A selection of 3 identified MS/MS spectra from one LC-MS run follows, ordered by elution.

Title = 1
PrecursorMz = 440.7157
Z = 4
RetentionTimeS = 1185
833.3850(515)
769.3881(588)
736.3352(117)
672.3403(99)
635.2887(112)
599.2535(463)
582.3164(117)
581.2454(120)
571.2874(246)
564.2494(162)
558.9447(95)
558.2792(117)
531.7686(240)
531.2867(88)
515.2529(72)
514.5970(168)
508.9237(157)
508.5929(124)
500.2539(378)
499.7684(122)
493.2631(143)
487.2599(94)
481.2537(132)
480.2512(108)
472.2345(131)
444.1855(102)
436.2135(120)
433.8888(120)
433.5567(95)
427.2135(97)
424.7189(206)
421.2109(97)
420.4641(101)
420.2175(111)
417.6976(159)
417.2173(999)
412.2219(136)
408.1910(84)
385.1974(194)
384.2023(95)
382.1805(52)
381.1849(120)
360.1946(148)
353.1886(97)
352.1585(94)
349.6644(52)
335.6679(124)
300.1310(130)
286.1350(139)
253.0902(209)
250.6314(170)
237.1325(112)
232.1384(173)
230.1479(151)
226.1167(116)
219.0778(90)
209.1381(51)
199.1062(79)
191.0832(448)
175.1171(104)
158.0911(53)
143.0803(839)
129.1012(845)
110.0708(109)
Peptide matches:
1) SMKDHVTKPTAM(+15.99)GQGR [0.99]
Molecular formula: C71H122N24O24S2; Theoretical neutral mass: 1758.8505 Da; Matched intensity: 63%; Protein: Protein FAM131B (FAM131B, Q86XD5); Protein's organism: Homo sapiens; Precursor neutral mass: 1758.834 Da
Marked peaks: y1+ (175.12) | y2+ (232.14) | y3+ (360.19) | y4+ (417.22) | y5+ (564.25) | y6+ (635.29) | y7+ (736.34) | y8+ (833.39) | y10++ (531.77) | y12+++ (433.56) | y14+++ (514.60) | y15+++ (558.28) | b2+ (219.08) | b5+ (599.25) | b5++ (300.13) | b6++ (349.66) | y1-NH3+ (158.09) | y5-CH4SO+ (500.25) | y6-CH4SO+ (571.29) | y7-CH4SO+ (672.34) | y8-CH4SO+ (769.39) | y8-H2O++ (408.19) | y9-H2O++ (472.23) | y10-CH4SO++ (499.77) | b4-H2O+ (444.19) | b5-H2O+ (581.25) | a2+ (191.08) | precursor-CH4SO++++ (424.72) | precursor-H2O++++ (436.21) | internal PT (199.11) | internal HV-CO (209.14) | internal TK (230.15) | internal HV (237.13) | internal DH (253.09) | internal DHV (352.16) | internal KDH (381.18) | internal KDHV (480.25) | imm H (110.07) | y12+++ isotope (433.89)

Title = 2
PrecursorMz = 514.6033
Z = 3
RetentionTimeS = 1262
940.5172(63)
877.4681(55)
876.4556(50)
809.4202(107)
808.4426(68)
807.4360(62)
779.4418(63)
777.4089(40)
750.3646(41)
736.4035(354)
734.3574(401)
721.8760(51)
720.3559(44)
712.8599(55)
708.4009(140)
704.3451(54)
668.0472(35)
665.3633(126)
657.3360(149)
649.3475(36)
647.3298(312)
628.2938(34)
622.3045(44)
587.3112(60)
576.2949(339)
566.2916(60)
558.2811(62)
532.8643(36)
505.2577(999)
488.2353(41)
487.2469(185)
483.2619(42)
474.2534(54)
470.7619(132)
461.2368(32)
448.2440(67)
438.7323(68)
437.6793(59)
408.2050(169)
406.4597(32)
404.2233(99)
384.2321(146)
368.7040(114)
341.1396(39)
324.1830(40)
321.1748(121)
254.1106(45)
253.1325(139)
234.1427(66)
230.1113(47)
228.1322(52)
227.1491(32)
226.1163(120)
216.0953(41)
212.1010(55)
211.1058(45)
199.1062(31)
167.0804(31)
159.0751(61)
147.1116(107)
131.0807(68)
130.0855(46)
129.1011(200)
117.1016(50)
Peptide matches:
1) VQRPPSAASAAPSSSK isolated at M+1 [0.90]
Molecular formula: C64H109N21O23; Theoretical neutral mass: 1539.8005 Da; Matched intensity: 76%; Protein: Nucleoporin NUP188 (NUP188, Q5SRE5); Protein's organism: Homo sapiens; Precursor neutral mass: 1540.788 Da (M+1 peak)
Marked peaks: y1+ (147.11) | y2+ (234.14) | y3+ (321.17) | y4+ (408.21) | y5+ (505.26) | y5++ (253.13) | y6+ (576.29) | y7+ (647.33) | y8+ (734.36) | y14++ (657.34) | b2+ (228.13) | b3+ (384.23) | b6+ (665.36) | b7+ (736.40) | b7++ (368.70) | b8+ (807.44) | b8++ (404.22) | b10++ (483.26) | y1-H2O+ (129.10) | y1-NH3+ (130.09) | y5-H2O+ (487.25) | y5-NH3+ (488.24) | y6-H2O+ (558.28) | y15-NH3++ (712.86) | b2-NH3+ (211.11) | b6-H2O++ (324.18) | b9-H2O+ (876.46) | b9-H2O++ (438.73) | b10-H2O++ (474.25) | a8+ (779.44) | internal SA-CO (131.08) | internal SA (159.08) | internal SAA-H2O (212.10) | internal SAA (230.11) | b8+ isotope (808.44)

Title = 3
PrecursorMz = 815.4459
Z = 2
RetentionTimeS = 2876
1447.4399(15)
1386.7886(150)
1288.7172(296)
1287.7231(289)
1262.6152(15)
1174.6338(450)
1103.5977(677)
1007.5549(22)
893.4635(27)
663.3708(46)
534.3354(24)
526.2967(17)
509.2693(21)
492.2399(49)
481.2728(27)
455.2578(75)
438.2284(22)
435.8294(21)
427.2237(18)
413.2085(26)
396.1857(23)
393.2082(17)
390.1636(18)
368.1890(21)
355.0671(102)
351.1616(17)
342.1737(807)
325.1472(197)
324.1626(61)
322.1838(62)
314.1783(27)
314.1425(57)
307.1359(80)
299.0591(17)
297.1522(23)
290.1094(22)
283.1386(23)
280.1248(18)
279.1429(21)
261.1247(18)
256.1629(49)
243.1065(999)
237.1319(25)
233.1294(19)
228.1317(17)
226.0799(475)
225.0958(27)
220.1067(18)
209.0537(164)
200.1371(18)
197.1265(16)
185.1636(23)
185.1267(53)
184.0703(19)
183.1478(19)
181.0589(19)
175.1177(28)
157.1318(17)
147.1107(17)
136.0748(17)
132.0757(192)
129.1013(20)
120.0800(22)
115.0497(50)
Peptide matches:
1) NQVIAPLTEELVFR isolated at M+1 [0.90]
Molecular formula: C74H121N19O22; Theoretical neutral mass: 1627.8934 Da; Matched intensity: 79%; Protein: CAAX prenyl protease 2 (RCE1, Q9Y256); Protein's organism: Homo sapiens; Precursor neutral mass: 1628.877 Da (M+1 peak)
Marked peaks: y1+ (175.12) | y2+ (322.18) | y4+ (534.34) | y5+ (663.37) | y7+ (893.46) | y9+ (1103.60) | y10+ (1174.63) | y11+ (1287.72) | y12+ (1386.79) | b2+ (243.11) | b3+ (342.17) | b4+ (455.26) | b5+ (526.30) | b2-H2O+ (225.10) | b2-NH3+ (226.08) | b3-H2O+ (324.16) | b3-NH3+ (325.15) | b4-NH3+ (438.23) | b5-NH3+ (509.27) | a3+ (314.18) | internal IA-CO (157.13) | internal IA (185.13) | internal QV-CO (200.14) | internal QV (228.13) | imm F (120.08) | y11+ isotope (1288.72)

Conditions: This sample is of Homo sapiens origin. Proteins were proteolysed with trypsin. Fragmentation technique: HCD.